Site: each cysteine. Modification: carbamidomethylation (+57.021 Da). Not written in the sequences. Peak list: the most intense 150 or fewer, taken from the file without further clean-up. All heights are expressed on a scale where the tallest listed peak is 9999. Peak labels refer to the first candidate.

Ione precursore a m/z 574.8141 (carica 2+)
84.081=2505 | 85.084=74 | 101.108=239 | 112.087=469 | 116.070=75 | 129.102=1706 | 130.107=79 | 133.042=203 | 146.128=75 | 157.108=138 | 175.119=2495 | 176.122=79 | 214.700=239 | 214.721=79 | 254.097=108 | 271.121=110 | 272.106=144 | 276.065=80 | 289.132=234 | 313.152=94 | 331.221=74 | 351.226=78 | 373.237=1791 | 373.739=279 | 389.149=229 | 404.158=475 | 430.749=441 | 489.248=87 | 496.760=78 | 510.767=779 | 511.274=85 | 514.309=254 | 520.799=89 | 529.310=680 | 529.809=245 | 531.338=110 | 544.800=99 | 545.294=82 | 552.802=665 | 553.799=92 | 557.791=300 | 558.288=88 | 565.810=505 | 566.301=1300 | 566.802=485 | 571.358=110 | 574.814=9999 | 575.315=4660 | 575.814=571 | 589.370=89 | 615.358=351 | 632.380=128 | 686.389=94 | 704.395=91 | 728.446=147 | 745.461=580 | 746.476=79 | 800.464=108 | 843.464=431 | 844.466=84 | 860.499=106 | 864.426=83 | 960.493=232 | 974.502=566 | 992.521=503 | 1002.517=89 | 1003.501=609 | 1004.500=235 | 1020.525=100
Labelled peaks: {"175.12": "y1", "331.22": "y2", "531.34": "y4", "632.38": "y5", "745.46": "y6", "373.24": "y6^2", "860.50": "y7", "430.75": "y7^2", "1020.53": "y8", "510.77": "y8^2", "289.13": "b2", "404.16": "b3", "974.50": "b8", "157.11": "y1-H2O", "514.31": "y4-NH3", "615.36": "y5-NH3", "728.45": "y6-NH3", "843.46": "y7-NH3", "1002.52": "y8-H2O", "1003.50": "y8-NH3", "271.12": "b2-H2O", "272.11": "b2-NH3", "101.11": "a1", "565.81": "precursor-H2O^2", "566.30": "precursor-NH3^2", "574.81": "precursor^2", "276.07": "internal CD", "389.15": "internal CDL", "84.08": "immonium K-NH3", "112.09": "immonium R-NH3", "133.04": "immonium C(cam)", "85.08": "immonium K-NH3 iso1", "176.12": "y1 iso1", "373.74": "y6^2 iso1", "566.80": "precursor-NH3^2 iso1", "575.32": "precursor^2 iso1", "575.81": "precursor^2 iso2", "844.47": "y7-NH3 iso1", "1004.50": "y8-NH3 iso1"}
Proposed sequence: KCDLTVTRR
How sure: very strong
Bonds covered: 7 of 8
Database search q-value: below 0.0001
Order not fixed by the main ion series: V6-T7

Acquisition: Source organism: Dreissena polymorpha. Cleavage enzyme: trypsin. Instrument: Q Exactive HF.